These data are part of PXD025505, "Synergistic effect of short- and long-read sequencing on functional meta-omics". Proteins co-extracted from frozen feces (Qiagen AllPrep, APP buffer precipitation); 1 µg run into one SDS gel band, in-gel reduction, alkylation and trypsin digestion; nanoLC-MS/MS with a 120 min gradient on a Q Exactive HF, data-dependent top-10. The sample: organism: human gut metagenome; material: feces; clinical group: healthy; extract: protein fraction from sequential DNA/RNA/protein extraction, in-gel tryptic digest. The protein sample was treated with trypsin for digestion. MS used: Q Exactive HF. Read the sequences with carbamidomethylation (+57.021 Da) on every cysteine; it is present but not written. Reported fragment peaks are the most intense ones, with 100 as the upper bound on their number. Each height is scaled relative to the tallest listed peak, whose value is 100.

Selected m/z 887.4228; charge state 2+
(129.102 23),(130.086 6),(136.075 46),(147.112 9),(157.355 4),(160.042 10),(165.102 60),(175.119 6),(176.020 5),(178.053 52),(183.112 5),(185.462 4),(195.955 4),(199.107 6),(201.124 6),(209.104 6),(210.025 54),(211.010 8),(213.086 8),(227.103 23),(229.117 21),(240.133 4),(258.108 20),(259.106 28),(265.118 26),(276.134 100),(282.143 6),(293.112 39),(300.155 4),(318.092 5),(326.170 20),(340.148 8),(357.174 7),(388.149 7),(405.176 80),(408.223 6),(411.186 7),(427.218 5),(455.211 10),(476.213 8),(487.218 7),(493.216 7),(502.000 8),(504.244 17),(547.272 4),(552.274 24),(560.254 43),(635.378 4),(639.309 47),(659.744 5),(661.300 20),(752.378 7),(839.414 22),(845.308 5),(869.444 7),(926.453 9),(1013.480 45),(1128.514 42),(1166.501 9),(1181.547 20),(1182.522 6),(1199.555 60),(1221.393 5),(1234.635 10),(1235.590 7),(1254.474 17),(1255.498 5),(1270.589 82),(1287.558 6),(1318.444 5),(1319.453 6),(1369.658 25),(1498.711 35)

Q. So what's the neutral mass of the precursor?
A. Result 1772.831 Da; calc: (m/z − 1.00728) × 2.

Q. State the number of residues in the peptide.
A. Residues: 17.

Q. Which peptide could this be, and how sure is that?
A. FQEVAADSSSISGSNFK [confident]

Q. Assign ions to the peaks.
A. 276.134 -> b2 | 1270.589 -> y13 | 405.176 -> b3 | 1199.555 -> y12 | 639.309 -> y6 | 1013.480 -> y10 | 1128.514 -> y11 | 1498.711 -> y15 | 259.106 -> b2-NH3 | 1369.658 -> y14 | 552.274 -> y5 | 129.102 -> y1-H2O | 839.414 -> y8 | 229.117 -> internal EV | 258.108 -> internal QE | 1181.547 -> y12-H2O | 504.244 -> b4 | 455.211 -> y9-NH3^2+ | 926.453 -> y9 | 147.112 -> y1 | 487.218 -> b4-NH3 | 388.149 -> b3-NH3 | 357.174 -> internal QEV | 1182.522 -> y12-NH3 | 130.086 -> y1-NH3 | 201.124 -> internal SI | 408.223 -> y3 | 282.143 -> internal EVA-H2O | 183.112 -> internal SI-H2O | 300.155 -> internal EVA

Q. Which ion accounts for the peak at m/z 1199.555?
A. The signal at m/z 1199.555 corresponds to y12, namely the last 12 residues (ADSSSISGSNFK), charge 1+.

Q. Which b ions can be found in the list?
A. b2, b3 and b4.